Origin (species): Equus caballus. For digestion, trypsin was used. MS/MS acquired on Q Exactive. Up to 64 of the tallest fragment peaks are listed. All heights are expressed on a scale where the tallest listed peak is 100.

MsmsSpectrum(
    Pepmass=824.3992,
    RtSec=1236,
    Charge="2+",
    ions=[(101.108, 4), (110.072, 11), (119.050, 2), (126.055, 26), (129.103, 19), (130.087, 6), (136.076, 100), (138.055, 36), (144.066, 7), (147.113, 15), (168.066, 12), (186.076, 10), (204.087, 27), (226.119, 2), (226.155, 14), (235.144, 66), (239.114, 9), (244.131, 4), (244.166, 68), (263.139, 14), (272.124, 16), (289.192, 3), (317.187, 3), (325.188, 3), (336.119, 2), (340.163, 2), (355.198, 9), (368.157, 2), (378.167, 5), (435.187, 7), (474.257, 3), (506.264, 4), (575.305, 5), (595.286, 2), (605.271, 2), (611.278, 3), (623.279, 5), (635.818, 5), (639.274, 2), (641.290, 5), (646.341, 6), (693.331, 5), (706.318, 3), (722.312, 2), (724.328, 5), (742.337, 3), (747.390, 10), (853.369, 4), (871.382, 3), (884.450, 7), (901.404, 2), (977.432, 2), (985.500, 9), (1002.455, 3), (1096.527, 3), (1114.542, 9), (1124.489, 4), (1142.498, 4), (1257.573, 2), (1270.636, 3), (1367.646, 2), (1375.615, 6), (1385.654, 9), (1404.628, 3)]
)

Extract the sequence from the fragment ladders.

The neutral mass of the precursor (m/z 824.3992, 2+) is 1646.784 Da.

y series read C-terminus first; origin at water plus a proton (19.018):
y1 147.113: +128.095 = K
y2 244.166: +97.053 = P
y4 474.257: +230.091 = a gap (could be E + T, or M + V, in either order)
y5 575.305: +101.048 = T
y6 646.341: +71.036 = A
y7 747.390: +101.049 = T
y8 884.450: +137.060 = H
y9 985.500: +101.050 = T
y10 1114.542: +129.042 = E
y? 1270.636: +156.094 = a gap (could be R, or G + V, in either order)
y? 1385.654: +115.018 = D
Subtract the last y ion from the whole peptide (MH+): 262.14 = a gap (could be V + Y, in either order)

From the N-terminus, the b series, with one proton (1.007) as its origin:
b2 263.139: +262.132 = a gap (could be V + Y, in either order)
b3 378.167: +115.028 = D
b4 435.187: +57.020 = G
b? 901.404: +466.217 = a stretch of undetermined residues
b? 1002.455: +101.051 = T
b? 1404.628: +402.173 = a stretch of undetermined residues
Beyond the last b ion, up to the whole peptide (MH+, less water): 225.15 = a gap (could be K + P, in either order)

Across the two ladders, b 435.187 to the complement of y 1114.542: 99.07 = V

Partial sequence: <262.132>DGVETHTAT<230.091>PK.

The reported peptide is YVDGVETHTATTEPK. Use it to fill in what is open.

- YV: calculated 262.132, observed 262.132
- TE: calculated 230.090, observed 230.091
The peptide's calculated mass is 1646.779 Da.

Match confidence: 99%
Labelled peaks: 101.108 (Imm-K), 110.072 (Imm-H), 129.103 (y1-H2O), 130.087 (y1-NH3), 136.076 (Imm-Y), 147.113 (y1), 226.155 (y2-H2O), 235.144 (a2), 239.114 (internal TH), 244.166 (y2), 263.139 (b2), 272.124 (internal VDG), 340.163 (internal THT), 355.198 (y3-H2O), 368.157 (internal ETH), 378.167 (b3), 435.187 (b4), 474.257 (y4), 575.305 (y5), 635.818 (y12 2+), 646.341 (y6), 693.331 (y13 2+), 742.337 (b14-H2O 2+), 747.390 (y7), 884.450 (y8), 901.404 (b8), 985.500 (y9), 1002.455 (b9), 1096.527 (y10-H2O), 1114.542 (y10), 1257.573 (b12-H2O), 1270.636 (y12), 1367.646 (y13-H2O), 1385.654 (y13), 1404.628 (b13)